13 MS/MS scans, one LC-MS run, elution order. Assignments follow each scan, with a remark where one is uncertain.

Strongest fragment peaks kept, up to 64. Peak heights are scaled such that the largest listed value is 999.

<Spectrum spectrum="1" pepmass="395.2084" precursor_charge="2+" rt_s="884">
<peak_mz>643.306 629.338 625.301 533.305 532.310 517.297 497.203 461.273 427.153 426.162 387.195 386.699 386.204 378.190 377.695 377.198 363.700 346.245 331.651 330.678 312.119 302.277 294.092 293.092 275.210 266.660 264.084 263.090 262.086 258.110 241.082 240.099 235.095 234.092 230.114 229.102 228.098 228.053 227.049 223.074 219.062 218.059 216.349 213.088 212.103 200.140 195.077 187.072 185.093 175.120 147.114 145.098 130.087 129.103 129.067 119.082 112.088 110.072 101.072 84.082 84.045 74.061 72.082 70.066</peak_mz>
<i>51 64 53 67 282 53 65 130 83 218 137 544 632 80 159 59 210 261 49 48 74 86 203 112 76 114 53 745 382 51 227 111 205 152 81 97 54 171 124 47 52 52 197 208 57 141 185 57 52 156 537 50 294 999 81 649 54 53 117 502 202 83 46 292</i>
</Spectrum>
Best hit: QEADAKK
Probability correct: 0.90
Also possible: none in contention
Calculated mass: 788.4028 Da
Error: -0.7 ppm
Observed mass: 788.402 Da
Order not shown by the fragments: Q1-E2
Annotation: imm E-H2O at 84.045; imm K-NH3 at 84.082; a1 at 101.072; y1-H2O at 129.103; y1-NH3 at 130.087; y1 at 147.114; a2 at 230.114; b2-H2O at 240.099; b2-NH3 at 241.082; b2 at 258.110; y5++ at 266.660; y2 at 275.210; b3-NH3 at 312.119; y3 at 346.245; prec-H2O++ at 386.204; prec-NH3++ at 386.699; b4-H2O at 426.162; y4 at 461.273; b5-H2O at 497.203; y5 at 532.310; b6-H2O at 625.301; b6 at 643.306

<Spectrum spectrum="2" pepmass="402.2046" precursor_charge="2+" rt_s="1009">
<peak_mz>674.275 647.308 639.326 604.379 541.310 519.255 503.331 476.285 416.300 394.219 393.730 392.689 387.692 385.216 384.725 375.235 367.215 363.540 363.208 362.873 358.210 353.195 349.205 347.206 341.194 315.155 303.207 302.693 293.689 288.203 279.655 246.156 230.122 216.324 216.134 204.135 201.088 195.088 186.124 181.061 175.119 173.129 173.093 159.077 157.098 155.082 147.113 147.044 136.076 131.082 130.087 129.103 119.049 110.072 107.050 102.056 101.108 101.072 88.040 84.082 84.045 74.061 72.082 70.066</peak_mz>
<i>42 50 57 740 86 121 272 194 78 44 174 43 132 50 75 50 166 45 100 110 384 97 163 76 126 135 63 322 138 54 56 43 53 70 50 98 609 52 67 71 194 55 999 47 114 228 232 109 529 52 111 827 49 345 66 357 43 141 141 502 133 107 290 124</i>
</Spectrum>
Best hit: GVQGDTAR
Probability correct: 0.70
Also possible: none in contention
Observed mass: 802.395 Da
Annotation: imm V at 72.082; imm T at 74.061; imm Q-NH3 at 84.045; imm D at 88.040; imm Q at 101.072; a2 at 129.103; b2 at 157.098; y1 at 175.119; y2 at 246.156; y6-H2O++ at 315.155; y3 at 347.206; y5 at 519.255; y6 at 647.308

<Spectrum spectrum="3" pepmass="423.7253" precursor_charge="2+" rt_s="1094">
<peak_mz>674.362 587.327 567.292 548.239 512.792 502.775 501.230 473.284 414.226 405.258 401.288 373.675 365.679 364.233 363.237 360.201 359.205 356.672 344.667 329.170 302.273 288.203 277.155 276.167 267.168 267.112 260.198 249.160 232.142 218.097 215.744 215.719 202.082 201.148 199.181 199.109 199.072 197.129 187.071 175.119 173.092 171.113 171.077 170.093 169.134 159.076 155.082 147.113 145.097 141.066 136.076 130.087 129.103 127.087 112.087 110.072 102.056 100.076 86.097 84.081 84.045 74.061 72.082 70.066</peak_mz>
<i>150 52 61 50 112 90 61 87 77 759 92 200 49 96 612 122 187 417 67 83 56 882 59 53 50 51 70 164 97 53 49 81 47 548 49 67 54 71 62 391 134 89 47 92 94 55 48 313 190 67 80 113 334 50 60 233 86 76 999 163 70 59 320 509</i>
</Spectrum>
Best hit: ATSNLQGR
Probability correct: 0.90
Also possible: none in contention
Calculated mass: 845.4355 Da
Error: +0.6 ppm
Observed mass: 845.436 Da
Order not shown by the fragments: A1-T2
Annotation: imm T at 74.061; imm Q-NH3 at 84.045; imm L/I at 86.097; imm R-NH3 at 112.087; a2 at 145.097; b2-H2O at 155.082; b2 at 173.092; y1 at 175.119; y2 at 232.142; y6-NH3++ at 329.170; y3 at 360.201; y4 at 473.284; y5 at 587.327; y6 at 674.362

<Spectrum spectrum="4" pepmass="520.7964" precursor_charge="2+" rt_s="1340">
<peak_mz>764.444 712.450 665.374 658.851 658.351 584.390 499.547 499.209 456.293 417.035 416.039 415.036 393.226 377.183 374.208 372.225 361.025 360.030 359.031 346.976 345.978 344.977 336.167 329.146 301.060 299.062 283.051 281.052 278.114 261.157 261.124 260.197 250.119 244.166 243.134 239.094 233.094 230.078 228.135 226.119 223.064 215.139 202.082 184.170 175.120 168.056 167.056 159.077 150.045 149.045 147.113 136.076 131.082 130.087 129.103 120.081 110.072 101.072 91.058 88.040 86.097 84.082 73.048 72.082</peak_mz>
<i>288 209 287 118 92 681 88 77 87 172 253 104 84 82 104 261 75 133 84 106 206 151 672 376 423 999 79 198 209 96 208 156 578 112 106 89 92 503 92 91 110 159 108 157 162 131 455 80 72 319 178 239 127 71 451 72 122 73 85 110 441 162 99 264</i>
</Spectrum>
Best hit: NDVQPALRK
Probability correct: 0.50
Also possible: none in contention
Observed mass: 1039.578 Da
Annotation: imm V at 72.082; imm K-NH3 at 84.082; imm L/I at 86.097; imm D at 88.040; imm Q at 101.072; y1-H2O at 129.103; y1-NH3 at 130.087; y1 at 147.113; a2 at 202.082; b2 at 230.078; b3 at 329.146; y5 at 584.390; y6 at 712.450

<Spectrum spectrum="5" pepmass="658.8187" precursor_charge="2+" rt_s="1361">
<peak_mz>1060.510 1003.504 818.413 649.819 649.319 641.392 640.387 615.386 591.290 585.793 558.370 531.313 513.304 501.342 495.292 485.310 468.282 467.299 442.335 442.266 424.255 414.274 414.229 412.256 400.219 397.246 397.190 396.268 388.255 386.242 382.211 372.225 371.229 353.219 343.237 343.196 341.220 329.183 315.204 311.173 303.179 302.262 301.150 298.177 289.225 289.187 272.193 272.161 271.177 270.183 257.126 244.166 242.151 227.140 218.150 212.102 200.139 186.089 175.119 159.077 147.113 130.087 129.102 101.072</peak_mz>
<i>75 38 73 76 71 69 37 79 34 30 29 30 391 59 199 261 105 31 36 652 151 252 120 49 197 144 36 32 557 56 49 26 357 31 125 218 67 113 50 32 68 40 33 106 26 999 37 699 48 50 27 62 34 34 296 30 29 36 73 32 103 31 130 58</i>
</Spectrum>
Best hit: AGQGGGAGGLASSGGGR
Probability correct: 0.35
Also possible: KAELC[Carbamidomethyl]C[Carbamidomethyl]RHSR, 0.05
Different peptides fit this precursor.
Observed mass: 1315.623 Da
Annotation, taking the likeliest candidate: a2 at 101.072; y1 at 175.119; b3 at 257.126; y15-H2O++ at 585.793; y7 at 591.290; prec-H2O++ at 649.819; y10 at 818.413; y13 at 1003.504; y14 at 1060.510

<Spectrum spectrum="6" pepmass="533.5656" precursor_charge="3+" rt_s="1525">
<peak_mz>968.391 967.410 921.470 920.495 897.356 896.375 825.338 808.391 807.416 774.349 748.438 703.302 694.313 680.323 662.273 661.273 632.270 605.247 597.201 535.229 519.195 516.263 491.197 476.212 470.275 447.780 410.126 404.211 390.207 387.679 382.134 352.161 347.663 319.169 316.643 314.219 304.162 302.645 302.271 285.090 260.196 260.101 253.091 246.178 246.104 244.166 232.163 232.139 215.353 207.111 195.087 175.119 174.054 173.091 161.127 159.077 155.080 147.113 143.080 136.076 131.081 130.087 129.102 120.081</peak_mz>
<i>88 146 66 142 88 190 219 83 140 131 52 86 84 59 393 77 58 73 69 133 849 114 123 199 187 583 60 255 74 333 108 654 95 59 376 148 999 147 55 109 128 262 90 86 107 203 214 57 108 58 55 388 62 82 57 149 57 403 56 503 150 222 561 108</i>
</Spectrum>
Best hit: RC[Carbamidomethyl]GHGDAAAADGGGGGGR
Probability correct: 0.25
Also possible: none in contention
Observed mass: 1597.675 Da
Annotation: y1 at 175.119; y2 at 232.139; y8++ at 316.643; y9++ at 352.161; y10++ at 387.679; y8 at 632.270; y9 at 703.302; y10 at 774.349; b8 at 825.338; b9 at 896.375; b10 at 967.410

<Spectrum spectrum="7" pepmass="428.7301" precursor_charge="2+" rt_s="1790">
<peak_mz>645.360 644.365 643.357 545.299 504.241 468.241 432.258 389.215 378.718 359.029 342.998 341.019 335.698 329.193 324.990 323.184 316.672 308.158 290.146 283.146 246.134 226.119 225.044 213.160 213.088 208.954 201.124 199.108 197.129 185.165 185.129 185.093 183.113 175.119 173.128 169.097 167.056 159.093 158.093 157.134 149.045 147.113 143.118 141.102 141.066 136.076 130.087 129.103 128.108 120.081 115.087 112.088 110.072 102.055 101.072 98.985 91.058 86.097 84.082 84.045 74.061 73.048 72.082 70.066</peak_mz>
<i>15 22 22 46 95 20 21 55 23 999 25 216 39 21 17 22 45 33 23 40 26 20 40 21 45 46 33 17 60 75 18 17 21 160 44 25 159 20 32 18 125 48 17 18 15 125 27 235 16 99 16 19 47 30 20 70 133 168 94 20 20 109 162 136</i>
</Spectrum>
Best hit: [Gln->pyro-Glu]-QLKDVDR
Probability correct: 0.80
Also possible: none in contention
Observed mass: 855.446 Da
Annotation: imm V at 72.082; a1 at 84.045; imm K-NH3 at 84.082; imm L/I at 86.097; imm Q at 101.072; imm R-NH3 at 112.088; y1-NH3 at 158.093; y1 at 175.119; a2 at 197.129; y2 at 290.146; y5-NH3++ at 308.158; y5++ at 316.672; y3 at 389.215; b4 at 468.241; y4 at 504.241

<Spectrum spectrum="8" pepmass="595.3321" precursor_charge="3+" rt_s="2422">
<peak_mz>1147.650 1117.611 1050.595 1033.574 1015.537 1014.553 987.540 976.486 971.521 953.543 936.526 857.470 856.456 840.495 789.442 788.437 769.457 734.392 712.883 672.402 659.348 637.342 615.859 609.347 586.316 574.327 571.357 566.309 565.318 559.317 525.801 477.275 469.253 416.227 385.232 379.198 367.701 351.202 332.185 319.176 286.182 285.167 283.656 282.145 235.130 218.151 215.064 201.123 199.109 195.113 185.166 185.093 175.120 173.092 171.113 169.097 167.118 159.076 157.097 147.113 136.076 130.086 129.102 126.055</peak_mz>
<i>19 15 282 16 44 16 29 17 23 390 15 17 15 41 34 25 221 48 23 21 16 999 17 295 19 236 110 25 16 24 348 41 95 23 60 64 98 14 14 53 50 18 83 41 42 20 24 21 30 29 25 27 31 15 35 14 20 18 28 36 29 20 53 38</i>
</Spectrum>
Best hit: no reliable match
Observed mass: 1782.974 Da

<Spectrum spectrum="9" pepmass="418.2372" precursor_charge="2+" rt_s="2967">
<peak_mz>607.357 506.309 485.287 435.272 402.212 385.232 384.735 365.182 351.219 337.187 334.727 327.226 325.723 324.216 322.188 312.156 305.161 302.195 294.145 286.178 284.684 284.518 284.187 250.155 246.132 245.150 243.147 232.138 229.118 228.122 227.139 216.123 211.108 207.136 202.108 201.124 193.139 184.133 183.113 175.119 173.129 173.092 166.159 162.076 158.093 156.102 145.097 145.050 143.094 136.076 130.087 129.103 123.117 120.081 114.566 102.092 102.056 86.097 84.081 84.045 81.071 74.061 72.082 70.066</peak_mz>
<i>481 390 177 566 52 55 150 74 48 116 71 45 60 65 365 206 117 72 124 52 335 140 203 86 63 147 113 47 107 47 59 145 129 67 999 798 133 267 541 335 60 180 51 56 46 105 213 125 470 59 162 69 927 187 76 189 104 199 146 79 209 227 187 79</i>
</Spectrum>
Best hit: EVTALFR
Probability correct: 0.90
Also possible: none in contention
Calculated mass: 834.4600 Da
Error: -0.1 ppm
Observed mass: 834.460 Da
Order not shown by the fragments: E1-V2
Annotation: imm V at 72.082; imm T at 74.061; imm E-H2O at 84.045; imm L/I at 86.097; a1 at 102.056; imm F at 120.081; y1-NH3 at 158.093; y1 at 175.119; a2 at 201.124; b2-H2O at 211.108; b2 at 229.118; TAL internal at 286.178; y2-NH3 at 305.161; b3-H2O at 312.156; y2 at 322.188; y3 at 435.272; y4 at 506.309; y5 at 607.357

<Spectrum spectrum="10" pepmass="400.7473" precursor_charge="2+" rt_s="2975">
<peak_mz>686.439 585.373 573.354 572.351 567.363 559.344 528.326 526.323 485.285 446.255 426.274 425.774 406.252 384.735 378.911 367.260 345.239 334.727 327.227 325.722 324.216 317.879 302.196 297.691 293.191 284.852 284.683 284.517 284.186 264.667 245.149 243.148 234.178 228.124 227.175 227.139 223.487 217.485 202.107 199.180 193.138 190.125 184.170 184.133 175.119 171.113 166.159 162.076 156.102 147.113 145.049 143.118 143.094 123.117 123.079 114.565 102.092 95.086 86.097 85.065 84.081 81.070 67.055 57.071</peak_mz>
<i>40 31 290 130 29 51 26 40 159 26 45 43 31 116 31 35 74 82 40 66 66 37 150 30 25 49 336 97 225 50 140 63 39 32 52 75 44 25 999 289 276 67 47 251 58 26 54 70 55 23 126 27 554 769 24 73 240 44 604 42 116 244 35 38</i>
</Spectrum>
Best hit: AGILEGLK
Probability correct: 0.40
Also possible: none in contention
Observed mass: 799.480 Da
Annotation: imm K-NH3 at 84.081; imm L/I at 86.097; y1 at 147.113; y4 at 446.255; y5 at 559.344

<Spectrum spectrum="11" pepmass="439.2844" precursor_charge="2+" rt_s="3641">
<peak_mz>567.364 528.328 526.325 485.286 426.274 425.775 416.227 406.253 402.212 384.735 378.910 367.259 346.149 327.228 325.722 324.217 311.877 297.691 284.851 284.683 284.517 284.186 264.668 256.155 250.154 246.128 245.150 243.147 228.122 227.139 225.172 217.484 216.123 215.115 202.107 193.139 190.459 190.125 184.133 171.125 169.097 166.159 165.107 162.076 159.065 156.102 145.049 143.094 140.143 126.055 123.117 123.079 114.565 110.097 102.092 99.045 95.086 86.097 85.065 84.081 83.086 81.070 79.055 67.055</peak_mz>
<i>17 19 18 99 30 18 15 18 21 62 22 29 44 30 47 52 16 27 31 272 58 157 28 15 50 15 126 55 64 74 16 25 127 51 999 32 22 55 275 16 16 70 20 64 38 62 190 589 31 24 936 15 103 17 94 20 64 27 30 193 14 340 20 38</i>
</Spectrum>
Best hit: not identified
Observed mass: 876.554 Da

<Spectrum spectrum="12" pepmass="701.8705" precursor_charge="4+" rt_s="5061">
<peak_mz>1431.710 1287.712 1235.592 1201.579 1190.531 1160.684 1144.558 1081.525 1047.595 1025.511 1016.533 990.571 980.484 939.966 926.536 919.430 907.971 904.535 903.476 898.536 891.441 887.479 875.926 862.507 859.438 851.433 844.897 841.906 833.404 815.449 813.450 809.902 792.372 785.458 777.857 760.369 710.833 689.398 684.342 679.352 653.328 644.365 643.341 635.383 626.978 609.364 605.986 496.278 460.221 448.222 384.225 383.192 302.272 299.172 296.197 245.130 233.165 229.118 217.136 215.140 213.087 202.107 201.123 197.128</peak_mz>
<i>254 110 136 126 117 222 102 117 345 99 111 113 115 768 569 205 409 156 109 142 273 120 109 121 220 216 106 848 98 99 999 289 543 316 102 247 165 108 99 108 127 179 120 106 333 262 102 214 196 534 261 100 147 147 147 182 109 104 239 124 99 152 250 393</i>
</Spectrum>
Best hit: no reliable match
Observed mass: 2803.453 Da

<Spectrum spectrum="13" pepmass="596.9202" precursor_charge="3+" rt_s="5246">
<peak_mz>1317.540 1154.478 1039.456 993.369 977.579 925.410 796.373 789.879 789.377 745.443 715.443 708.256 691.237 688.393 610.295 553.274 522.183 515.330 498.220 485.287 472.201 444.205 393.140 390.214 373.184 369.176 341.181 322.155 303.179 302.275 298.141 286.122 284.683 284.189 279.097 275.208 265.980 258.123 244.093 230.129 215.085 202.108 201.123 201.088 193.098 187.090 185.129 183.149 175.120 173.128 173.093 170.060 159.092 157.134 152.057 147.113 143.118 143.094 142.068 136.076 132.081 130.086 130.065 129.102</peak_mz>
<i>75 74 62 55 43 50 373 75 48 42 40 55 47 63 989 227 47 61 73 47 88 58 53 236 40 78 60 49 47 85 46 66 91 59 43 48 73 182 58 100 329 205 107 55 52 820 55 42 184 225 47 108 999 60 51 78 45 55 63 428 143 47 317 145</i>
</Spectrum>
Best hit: no peptide assigned
Observed mass: 1787.739 Da

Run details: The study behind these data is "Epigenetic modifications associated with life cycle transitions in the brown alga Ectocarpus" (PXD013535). The sample material stems from Ectocarpus siliculosus. Recorded for this sample: strain: Ec32; material: histones from isolated nuclei; extract: acid-extracted histones, SDS-PAGE gel band, protease digest. enzyme=trypsin. MS2 spectra: HCD, acquired on Q Exactive HF-X.